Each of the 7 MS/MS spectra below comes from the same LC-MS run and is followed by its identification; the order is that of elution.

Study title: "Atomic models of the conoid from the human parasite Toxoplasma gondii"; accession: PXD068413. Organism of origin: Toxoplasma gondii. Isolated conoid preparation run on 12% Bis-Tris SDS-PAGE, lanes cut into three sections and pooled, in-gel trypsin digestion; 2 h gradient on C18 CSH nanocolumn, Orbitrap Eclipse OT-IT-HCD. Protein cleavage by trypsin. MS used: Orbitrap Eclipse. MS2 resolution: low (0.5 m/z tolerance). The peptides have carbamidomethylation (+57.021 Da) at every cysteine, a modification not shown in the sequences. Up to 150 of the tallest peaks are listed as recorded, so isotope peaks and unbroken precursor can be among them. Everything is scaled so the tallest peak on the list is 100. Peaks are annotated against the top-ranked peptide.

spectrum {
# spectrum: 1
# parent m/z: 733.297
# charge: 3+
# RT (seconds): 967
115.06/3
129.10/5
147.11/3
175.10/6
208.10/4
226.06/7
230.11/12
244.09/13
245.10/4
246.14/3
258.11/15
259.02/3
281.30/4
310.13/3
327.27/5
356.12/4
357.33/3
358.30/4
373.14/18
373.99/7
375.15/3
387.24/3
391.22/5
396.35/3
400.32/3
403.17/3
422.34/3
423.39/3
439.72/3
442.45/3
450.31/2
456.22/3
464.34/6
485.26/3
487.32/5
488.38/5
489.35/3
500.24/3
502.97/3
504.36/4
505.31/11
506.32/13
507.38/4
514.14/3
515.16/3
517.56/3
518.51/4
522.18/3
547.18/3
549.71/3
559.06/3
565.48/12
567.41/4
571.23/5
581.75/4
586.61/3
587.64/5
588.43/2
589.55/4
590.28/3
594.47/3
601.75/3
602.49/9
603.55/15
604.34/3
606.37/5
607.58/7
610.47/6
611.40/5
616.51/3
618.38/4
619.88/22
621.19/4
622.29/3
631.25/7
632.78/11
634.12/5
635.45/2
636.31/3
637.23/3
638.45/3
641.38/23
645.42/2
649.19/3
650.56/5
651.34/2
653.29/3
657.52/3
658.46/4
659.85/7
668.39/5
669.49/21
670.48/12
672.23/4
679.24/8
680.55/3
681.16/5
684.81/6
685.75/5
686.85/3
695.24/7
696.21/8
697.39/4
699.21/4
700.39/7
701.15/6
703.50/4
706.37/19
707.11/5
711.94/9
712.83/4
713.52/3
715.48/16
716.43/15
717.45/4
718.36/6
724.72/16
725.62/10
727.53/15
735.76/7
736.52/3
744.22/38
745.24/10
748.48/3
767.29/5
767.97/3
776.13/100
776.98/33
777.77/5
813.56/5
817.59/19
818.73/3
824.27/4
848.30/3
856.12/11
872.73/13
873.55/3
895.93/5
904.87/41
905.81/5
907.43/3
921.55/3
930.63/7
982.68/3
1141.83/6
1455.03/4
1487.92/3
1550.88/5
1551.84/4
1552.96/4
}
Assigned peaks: 147.11 (y1 +K) | 817.59 (y6) | 776.13 (y12^2) | 856.12 (y13^2 +C) | 904.87 (y14^2 +P) | 603.55 (y14^3) | 244.09 (b2 +EN) | 391.22 (b3 +M[Oxidation]) | 258.11 (y2-18) | 373.14 (b3-18 or b6^2) | 818.73 (y6 13C)
Proposed peptide: ENM[Oxidation]PCPPCEHLHEQM[Oxidation]EK (prob. 0.99)
Cleavages seen: 6 of 16 | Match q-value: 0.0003 | Species: Toxoplasma gondii | Order not shown by the fragments: E1-N2, P6-L11, H12-E16

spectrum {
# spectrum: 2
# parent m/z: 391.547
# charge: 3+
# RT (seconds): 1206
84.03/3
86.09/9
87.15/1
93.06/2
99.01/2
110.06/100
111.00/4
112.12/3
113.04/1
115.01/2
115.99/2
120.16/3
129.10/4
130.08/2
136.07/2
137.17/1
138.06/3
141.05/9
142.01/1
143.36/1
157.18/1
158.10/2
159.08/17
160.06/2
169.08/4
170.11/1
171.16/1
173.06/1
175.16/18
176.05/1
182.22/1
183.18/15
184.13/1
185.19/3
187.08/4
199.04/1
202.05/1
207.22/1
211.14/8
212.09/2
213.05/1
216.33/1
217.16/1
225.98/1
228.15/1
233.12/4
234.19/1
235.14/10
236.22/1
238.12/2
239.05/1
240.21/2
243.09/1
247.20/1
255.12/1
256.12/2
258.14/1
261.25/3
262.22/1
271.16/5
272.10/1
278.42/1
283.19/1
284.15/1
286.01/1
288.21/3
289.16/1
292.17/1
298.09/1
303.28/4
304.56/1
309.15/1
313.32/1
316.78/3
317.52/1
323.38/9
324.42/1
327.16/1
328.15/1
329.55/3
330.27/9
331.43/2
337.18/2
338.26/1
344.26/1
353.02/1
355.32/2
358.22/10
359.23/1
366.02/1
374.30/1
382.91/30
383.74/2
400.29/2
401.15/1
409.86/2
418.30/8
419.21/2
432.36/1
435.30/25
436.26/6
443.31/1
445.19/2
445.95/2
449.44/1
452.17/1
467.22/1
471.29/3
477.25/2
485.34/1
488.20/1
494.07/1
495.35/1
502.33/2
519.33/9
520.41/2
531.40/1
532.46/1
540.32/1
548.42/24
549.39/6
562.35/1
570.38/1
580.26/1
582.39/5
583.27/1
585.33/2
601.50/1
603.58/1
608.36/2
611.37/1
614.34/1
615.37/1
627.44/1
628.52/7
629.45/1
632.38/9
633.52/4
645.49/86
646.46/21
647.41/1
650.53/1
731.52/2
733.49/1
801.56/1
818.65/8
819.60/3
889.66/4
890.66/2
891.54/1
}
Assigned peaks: 175.16 (y1 +R) | 303.28 (y2 +K) | 519.33 (y4 +SE) | 632.38 (y5 +L) | 316.78 (y5^2) | 818.65 (y7 +SV) | 889.66 (y8 +A) | 187.08 (b2 +DA) | 355.32 (b4 +PA) | 271.16 (b6^2 +SV) | 158.10 (y1-17) | 169.08 (b2-18) | 337.18 (b4-18) | 159.08 (a2) | 86.09 (L/I immonium) | 520.41 (y4 13C) | 633.52 (y5 13C) | 819.60 (y7 13C) | 890.66 (y8 13C)
Proposed peptide: DAPASVLSEKR (prob. 0.90)
Cleavages seen: 7 of 10 | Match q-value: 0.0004 | Species: Toxoplasma gondii | Order not shown by the fragments: D1-A2, S5-V6, S8-E9

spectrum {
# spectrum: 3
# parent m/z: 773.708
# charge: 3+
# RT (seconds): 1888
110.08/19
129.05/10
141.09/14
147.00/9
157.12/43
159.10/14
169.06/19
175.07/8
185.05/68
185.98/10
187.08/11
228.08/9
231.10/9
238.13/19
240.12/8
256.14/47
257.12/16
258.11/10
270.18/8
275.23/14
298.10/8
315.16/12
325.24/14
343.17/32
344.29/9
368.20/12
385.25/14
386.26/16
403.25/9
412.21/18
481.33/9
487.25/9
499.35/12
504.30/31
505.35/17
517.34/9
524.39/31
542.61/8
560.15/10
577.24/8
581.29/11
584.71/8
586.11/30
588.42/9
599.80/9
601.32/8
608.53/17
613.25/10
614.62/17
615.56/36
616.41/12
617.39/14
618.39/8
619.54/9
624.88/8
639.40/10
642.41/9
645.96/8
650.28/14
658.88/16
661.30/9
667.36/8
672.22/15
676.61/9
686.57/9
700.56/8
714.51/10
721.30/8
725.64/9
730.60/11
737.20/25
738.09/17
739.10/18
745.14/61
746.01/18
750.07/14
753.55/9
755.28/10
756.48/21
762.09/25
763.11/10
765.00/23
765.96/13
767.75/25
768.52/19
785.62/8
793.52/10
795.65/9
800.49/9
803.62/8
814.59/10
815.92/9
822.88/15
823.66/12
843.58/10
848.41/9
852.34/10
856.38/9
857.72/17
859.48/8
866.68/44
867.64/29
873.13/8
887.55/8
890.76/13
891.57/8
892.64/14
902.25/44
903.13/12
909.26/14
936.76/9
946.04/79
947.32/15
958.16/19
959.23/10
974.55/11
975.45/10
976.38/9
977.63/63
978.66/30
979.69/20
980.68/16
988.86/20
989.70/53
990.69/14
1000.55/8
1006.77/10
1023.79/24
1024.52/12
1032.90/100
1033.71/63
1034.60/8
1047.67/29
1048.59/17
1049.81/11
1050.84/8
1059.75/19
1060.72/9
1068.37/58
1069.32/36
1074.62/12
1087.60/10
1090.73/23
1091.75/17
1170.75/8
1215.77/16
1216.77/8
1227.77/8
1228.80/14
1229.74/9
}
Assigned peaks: 275.23 (y2 +QK) | 403.25 (y3 +Q) | 504.30 (y4 +T) | 617.39 (y5 +L) | 977.63 (y9) | 1227.77 (y11 +HI) | 737.20 (y14^2 +SSA) | 822.88 (y16^2 +GD) | 866.68 (y17^2 +S) | 902.25 (y18^2 +A) | 1032.90 (y21^2 +SSS) | 1068.37 (y22^2 +A) | 745.14 (y23^3 +P) | 185.05 (b2 +SP) | 256.14 (b3 +A) | 343.17 (b4 +S) | 615.56 (b14^2) | 385.25 (y3-18) | 386.26 (y3-17) | 487.25 (y4-17) | 238.13 (b3-18) | 412.21 (b5-18) | 157.12 (a2) | 110.08 (H immonium) | 978.66 (y9 13C)
Proposed peptide: SPASSSASGDSSAHISSSVLTQQK (prob. 0.99)
Cleavages seen: 15 of 23 | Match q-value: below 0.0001 | Species: Toxoplasma gondii | Order not shown by the fragments: G9-D10, S11-A13, S16-V19, Q23-K24

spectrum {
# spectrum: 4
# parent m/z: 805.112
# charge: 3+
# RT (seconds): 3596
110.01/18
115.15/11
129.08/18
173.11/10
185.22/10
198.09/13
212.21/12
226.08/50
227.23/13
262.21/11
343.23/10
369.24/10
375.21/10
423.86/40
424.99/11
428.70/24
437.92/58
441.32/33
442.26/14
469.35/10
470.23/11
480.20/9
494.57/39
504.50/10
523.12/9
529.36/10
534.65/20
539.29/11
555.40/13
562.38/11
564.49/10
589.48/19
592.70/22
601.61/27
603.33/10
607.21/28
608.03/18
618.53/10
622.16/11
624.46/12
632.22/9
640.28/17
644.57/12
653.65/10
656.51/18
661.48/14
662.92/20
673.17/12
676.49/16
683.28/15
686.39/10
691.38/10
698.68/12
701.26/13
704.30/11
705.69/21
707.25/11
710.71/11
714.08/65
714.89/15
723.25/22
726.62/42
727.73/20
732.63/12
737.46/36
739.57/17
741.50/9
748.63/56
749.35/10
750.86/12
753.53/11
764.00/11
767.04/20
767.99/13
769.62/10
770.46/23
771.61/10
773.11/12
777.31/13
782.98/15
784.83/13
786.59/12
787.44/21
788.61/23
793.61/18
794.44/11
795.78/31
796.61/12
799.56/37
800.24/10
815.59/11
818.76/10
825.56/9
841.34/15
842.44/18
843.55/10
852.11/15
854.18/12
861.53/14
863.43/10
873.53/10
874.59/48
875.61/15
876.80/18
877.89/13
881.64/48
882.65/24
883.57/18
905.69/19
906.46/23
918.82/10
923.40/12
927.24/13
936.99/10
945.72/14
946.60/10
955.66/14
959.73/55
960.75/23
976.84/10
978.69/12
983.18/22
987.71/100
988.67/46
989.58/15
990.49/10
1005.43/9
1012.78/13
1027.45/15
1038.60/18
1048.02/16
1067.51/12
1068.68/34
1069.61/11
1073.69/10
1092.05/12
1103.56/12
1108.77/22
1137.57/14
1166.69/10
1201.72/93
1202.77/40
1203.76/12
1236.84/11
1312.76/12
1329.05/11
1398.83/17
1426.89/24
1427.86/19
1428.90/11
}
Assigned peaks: 562.38 (y6) | 661.48 (y7 +V) | 732.63 (y8 +A) | 861.53 (y9 +E) | 1201.72 (y12 +PNE) | 601.61 (y12^2) | 1426.89 (y14 +PQ) | 714.08 (y14^2) | 770.46 (y15^2 +I) | 748.63 (y21^3) | 737.46 (b7) | 874.59 (b8 +H) | 437.92 (b8^2) | 987.71 (b9 +I) | 494.57 (b9^2) | 607.21 (b11^2 +PQ) | 1012.78 (b19^2) | 799.56 (parent-18^3) | 110.01 (H immonium) | 875.61 (b8 13C) | 988.67 (b9 13C) | 1202.77 (y12 13C) | 1427.86 (y14 13C)
Proposed peptide: GIRPLISHIPQPNEEAVTAAATK (prob. 0.99)
Cleavages seen: 10 of 22 | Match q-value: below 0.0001 | Species: Toxoplasma gondii | Order not shown by the fragments: G1-I2, R3-S7, P10-Q11, P12-E14, T18-A19, A20-K23

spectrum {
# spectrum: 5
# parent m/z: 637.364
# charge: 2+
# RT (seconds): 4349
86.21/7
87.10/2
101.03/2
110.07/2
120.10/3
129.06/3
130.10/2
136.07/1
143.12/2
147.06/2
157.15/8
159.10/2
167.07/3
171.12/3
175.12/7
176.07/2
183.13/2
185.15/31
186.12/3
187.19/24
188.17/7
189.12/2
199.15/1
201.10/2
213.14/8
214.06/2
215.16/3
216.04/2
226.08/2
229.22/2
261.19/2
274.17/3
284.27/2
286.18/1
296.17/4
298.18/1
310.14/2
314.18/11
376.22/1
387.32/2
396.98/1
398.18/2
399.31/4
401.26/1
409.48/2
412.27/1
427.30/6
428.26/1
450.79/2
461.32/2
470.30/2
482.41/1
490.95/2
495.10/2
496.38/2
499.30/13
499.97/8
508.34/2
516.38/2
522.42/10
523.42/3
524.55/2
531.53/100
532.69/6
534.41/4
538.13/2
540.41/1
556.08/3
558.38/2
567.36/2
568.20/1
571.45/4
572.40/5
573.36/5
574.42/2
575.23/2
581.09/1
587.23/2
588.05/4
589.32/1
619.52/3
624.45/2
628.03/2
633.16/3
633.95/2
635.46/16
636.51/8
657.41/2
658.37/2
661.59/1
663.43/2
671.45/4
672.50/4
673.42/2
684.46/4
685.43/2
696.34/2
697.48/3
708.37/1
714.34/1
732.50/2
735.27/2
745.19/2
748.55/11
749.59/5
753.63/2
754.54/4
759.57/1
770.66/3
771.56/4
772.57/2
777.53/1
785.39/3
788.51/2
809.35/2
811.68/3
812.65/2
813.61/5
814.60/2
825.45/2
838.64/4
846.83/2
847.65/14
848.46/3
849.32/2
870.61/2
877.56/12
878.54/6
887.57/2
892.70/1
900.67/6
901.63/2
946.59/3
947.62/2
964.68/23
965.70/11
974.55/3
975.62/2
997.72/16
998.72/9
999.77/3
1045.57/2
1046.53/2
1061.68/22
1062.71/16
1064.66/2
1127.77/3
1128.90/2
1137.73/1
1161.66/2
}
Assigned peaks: 175.12 (y1 +R) | 387.32 (y3 +LV) | 534.41 (y4 +M[Oxidation]) | 748.55 (y6 +IT) | 877.56 (y7 +E) | 964.68 (y8 +S) | 1061.68 (y9 +P) | 531.53 (y9^2) | 157.15 (y1-18) | 946.59 (y8-18) | 522.42 (y9-18^2) | 508.34 (b5-18) | 185.15 (a2) | 86.21 (L/I immonium) | 749.59 (y6 13C) | 878.54 (y7 13C) | 965.70 (y8 13C) | 1062.71 (y9 13C)
Proposed peptide: VLPSEITM[Oxidation]LVR (prob. 0.99)
Cleavages seen: 7 of 10 | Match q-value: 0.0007 | Species: Toxoplasma gondii | Order not shown by the fragments: V1-L2, I6-T7, L9-V10

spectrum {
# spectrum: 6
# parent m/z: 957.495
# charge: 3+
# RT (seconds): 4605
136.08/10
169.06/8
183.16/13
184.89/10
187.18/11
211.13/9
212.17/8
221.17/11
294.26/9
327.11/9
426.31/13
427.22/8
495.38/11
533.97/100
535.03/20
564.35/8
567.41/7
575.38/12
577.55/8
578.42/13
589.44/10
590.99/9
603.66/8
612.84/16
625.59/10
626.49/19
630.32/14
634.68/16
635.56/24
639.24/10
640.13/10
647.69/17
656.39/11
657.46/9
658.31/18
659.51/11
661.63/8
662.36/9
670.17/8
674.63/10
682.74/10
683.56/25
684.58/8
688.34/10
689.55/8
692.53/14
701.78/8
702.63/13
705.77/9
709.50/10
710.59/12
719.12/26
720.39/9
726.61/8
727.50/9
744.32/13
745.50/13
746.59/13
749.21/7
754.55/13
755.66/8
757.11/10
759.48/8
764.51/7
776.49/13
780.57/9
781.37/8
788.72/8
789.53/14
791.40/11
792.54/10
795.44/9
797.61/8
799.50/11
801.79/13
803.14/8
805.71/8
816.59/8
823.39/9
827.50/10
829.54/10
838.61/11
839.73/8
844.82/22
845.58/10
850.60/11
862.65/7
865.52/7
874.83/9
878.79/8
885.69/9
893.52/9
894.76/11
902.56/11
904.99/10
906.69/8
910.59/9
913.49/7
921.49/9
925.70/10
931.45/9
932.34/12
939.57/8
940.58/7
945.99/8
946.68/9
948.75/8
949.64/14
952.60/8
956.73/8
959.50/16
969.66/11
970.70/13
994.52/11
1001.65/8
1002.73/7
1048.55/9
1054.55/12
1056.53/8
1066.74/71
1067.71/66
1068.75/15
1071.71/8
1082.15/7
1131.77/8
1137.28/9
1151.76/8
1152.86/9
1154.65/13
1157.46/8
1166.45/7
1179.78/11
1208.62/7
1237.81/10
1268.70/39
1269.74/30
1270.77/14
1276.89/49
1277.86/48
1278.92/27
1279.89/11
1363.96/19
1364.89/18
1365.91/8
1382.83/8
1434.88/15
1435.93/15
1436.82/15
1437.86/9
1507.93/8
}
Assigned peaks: 575.38 (y5) | 759.48 (y7 +AL) | 969.66 (y9 +PL) | 1066.74 (y10 +P) | 533.97 (y10^2) | 1179.78 (y11 +L) | 1276.89 (y12 +P) | 1363.96 (y13 +S) | 1434.88 (y14 +A) | 426.31 (b5) | 994.52 (b11) | 1154.65 (b12 +C) | 1268.70 (b13 +N) | 683.56 (b14^2 +P) | 1436.82 (b15 +A) | 719.12 (b15^2) | 754.55 (b16^2 +A) | 1056.53 (b22^2) | 1269.74 (b13 13C) | 1277.86 (y12 13C) | 1364.89 (y13 13C) | 1435.93 (y14 13C) | 1437.86 (b15 13C)
Proposed peptide: TLGPGVHSSSACNPAASPLPPLALAEVEK (prob. 0.99)
Cleavages seen: 13 of 28 | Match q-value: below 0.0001 | Species: Toxoplasma gondii | Order not shown by the fragments: T1-G5, V6-A11, P21-L22, A23-L24, A25-K29

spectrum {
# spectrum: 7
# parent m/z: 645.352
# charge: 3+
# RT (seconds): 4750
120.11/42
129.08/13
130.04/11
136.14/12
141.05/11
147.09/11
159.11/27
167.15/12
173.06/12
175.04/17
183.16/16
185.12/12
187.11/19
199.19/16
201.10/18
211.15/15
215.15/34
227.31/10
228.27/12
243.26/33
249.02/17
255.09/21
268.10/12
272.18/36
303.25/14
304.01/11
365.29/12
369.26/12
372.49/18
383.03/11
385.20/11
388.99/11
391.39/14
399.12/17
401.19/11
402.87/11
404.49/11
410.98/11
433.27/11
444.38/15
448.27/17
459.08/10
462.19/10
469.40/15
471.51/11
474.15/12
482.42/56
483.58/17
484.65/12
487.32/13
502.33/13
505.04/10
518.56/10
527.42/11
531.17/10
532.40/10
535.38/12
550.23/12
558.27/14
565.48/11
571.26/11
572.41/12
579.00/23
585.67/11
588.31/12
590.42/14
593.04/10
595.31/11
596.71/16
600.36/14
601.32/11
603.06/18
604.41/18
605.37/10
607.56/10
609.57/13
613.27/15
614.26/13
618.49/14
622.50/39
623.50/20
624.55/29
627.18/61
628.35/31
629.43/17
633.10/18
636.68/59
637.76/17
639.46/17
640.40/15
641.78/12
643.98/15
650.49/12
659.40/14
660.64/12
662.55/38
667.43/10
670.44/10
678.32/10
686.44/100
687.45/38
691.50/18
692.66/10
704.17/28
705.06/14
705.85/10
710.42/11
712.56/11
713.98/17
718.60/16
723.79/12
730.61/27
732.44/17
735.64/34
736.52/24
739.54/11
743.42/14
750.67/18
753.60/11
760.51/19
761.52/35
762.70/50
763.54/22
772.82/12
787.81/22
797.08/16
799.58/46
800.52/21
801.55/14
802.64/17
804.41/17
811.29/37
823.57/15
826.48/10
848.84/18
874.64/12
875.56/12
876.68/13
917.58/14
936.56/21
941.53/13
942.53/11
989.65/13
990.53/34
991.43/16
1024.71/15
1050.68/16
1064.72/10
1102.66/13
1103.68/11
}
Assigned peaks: 272.18 (y2 +PR) | 482.42 (y4 +PL) | 629.43 (y5 +M[Oxidation]) | 686.44 (y6 +G) | 799.58 (y7 +L) | 713.98 (y14^2) | 762.70 (y15^2 +P) | 811.29 (y16^2 +P) | 243.26 (b2 +EL) | 761.52 (b8) | 215.15 (a2) | 483.58 (y4 13C) | 687.45 (y6 13C) | 800.52 (y7 13C)
Proposed peptide: ELAPPPVGSSSLLGM[Oxidation]PLPR (prob. 0.99)
Cleavages seen: 10 of 18 | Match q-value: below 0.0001 | Species: Toxoplasma gondii | Order not shown by the fragments: E1-L2, P6-G8, S9-L12, P16-L17, P18-R19